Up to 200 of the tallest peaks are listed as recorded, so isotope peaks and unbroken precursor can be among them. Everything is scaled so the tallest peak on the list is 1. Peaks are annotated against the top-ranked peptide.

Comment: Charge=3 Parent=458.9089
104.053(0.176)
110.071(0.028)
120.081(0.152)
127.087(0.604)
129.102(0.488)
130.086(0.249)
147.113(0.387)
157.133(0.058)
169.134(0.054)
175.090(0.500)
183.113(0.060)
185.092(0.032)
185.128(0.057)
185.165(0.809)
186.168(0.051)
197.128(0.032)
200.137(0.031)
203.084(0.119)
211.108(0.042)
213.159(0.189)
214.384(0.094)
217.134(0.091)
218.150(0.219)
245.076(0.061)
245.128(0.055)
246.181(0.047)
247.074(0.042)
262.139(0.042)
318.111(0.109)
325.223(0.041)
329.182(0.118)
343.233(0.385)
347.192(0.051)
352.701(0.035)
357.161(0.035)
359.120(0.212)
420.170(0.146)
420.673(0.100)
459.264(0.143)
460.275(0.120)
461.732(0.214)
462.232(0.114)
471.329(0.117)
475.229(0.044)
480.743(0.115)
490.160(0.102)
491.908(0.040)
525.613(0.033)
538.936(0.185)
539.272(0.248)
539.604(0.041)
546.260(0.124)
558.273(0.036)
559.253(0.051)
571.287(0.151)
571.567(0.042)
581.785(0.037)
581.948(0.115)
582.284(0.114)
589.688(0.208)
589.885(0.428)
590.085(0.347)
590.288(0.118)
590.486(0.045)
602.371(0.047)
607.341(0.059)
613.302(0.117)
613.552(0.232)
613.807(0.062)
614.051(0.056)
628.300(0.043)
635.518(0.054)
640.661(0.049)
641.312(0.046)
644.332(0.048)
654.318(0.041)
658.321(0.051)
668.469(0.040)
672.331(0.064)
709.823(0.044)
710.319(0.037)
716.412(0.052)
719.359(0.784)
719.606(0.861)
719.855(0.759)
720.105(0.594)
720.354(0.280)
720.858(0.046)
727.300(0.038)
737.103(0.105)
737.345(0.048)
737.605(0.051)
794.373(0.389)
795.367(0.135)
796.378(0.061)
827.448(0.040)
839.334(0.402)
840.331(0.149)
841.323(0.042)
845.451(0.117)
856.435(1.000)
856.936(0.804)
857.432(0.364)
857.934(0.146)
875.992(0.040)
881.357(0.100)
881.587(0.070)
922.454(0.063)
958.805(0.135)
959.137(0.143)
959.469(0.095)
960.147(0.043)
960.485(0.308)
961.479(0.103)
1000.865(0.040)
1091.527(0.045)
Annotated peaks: y1 147.113, y2 246.181, y3 343.233, y4 471.329, y5 602.371, y6 716.412, y7 845.451, y8 960.485, y8²⁺ 480.743, y9 1091.527, y9²⁺ 546.260, y10²⁺ 581.785, b2 213.159, y1-H2O 129.102, y1-NH3 130.086, y3-H2O 325.223, y7-H2O 827.448, a2 185.165, int AMD 318.111, int DEN 359.120, int MDEN 490.160, imm(M) 104.053, a2 isotope 186.168
Top hit: VLAMDENMKPVK
P(correct): 0.99
Modifications: none; Theoretical neutral mass: 1373.7047 Da; Explained intensity: 22%; Bond coverage: 10 of 11; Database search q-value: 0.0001; From protein: NTR domain-containing protein (DPMN_172131, A0A9D4E2J1); Residues: 151-162; Precursor neutral mass: 1373.705 Da; Order not fixed by the main ion series: V1-L2

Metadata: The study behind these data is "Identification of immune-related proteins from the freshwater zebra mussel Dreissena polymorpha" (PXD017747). Taxon: Dreissena polymorpha. Proteins were subjected to digestion with trypsin. Acquired on Q Exactive HF.